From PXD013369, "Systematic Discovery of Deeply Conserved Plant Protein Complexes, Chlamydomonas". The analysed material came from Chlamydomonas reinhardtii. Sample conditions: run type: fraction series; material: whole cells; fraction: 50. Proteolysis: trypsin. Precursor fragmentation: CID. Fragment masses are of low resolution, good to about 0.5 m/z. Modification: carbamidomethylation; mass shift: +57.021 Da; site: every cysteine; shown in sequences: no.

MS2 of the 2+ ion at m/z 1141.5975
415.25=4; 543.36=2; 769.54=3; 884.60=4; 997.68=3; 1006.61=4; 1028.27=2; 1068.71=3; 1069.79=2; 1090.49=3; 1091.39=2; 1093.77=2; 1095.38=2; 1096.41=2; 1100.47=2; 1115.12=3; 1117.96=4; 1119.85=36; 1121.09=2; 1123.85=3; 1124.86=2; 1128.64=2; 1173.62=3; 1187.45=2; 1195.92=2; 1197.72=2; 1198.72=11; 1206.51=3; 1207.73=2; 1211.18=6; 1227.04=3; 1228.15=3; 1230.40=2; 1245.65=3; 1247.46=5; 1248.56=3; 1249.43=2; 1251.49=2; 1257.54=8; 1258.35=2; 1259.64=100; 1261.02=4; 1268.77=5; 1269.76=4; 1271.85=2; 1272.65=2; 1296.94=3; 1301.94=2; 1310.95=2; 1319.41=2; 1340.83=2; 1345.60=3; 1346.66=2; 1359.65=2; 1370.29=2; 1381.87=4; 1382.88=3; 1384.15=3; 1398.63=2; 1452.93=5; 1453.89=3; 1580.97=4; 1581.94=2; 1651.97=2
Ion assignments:
y5: 415.25
y6 +K: 543.36
y8 +LL: 769.54
y9 +D: 884.60
y10 +I: 997.68
y11 +A: 1068.71
y13 +EA: 1268.77
y14 +I: 1381.87
y15 +A: 1452.93
y17 +GA: 1580.97
y18 +A: 1651.97
b14: 1398.63
a13: 1257.54
y11 13C: 1069.79
y13 13C: 1269.76
y14 13C: 1382.88
y15 13C: 1453.89
y17 13C: 1581.94
Peptide call: INENCAGAAIEAAIDLLKPGGGK
Chance of being right: 0.90
Molecular formula: C97H164N28O33S; Calculated monoisotopic mass: 2281.1736 Da; Explained intensity: 19%; Bonds covered: 11 of 22; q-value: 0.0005; Precursor neutral mass: 2281.180 Da; Order not shown by the fragments: I1-C5, G7-A8, E11-A12, P19-K23